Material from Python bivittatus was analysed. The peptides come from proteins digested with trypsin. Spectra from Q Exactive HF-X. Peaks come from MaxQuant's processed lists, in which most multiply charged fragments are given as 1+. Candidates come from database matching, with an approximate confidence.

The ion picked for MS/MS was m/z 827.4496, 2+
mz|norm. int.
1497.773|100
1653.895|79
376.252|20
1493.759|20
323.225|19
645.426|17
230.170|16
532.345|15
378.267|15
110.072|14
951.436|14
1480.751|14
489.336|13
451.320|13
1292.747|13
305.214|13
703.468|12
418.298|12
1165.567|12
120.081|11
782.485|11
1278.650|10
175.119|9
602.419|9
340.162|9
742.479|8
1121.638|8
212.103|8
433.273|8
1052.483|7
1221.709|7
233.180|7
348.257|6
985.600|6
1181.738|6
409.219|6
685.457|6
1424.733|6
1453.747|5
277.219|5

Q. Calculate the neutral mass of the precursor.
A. The expression (m/z − 1.00728) × 2 evaluates to 1652.885 Da.

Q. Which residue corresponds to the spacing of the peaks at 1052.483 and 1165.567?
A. The spacing of 113.084 matches leucine or isoleucine (L/I), whose residue mass is 113.084.

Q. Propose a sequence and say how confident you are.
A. [TMTpro]-AILTPNAMEFSR (confident, 99%)

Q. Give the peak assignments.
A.
175.12	y1
409.22	y3
951.44	y8
1052.48	y9
1165.57	y10
1278.65	y11
376.25	b1
489.34	b2
602.42	b3
703.47	b4
985.60	b7
685.46	b4-H2O
348.26	a1
1653.90	precursor
120.08	imm(F)
305.21	tag ion

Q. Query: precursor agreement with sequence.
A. The m/z should be 827.4513 in theory, so the error is -2.1 ppm.

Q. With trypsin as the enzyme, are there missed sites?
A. There are none.